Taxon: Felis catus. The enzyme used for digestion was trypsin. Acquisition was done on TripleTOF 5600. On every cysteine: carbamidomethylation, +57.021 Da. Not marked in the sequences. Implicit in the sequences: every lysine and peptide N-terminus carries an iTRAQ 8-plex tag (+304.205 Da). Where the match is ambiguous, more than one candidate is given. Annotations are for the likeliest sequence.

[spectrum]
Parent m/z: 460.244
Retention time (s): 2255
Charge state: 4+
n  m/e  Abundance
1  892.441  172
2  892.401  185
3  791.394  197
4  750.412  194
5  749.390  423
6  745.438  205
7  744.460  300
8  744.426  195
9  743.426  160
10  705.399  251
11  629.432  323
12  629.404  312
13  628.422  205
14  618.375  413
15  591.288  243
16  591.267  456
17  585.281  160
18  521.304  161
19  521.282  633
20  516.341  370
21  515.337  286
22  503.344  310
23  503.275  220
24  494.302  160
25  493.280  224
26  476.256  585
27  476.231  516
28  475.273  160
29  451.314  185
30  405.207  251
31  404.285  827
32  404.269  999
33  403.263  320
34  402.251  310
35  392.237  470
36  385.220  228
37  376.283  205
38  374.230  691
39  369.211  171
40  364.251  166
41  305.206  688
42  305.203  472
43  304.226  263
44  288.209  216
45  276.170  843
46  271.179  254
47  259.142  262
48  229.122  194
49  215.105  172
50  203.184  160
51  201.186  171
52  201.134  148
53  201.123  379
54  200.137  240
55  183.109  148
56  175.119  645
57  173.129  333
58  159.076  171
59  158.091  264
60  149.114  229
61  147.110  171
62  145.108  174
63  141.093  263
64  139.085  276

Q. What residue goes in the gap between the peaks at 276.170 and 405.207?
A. Difference 129.037, in line with glutamate (E) (residue mass 129.043).

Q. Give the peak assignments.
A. 175.119 [y1] | 276.170 [y2] | 405.207 [y3] | 476.256 [y4] | 591.267 [y5] | 791.394 [y7] | 892.441 [y8] | 404.285 [b1] | 503.344 [b2] | 618.375 [b3] | 705.399 [b4] | 158.091 [y1-NH3] | 259.142 [y2-NH3] | 376.283 [a1]

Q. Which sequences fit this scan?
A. VVDSLQTSLDAETR
P(correct): 0.99
Also possible: none found

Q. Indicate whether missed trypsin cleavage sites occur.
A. No, none.

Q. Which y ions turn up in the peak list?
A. y1, y2, y3, y4, y5, y7 and y8.

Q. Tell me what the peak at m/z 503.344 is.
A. The peak at m/z 503.344 is b2: the first 2 residues (VV), charge 1+.

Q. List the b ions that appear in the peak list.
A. b1, b2, b3 and b4.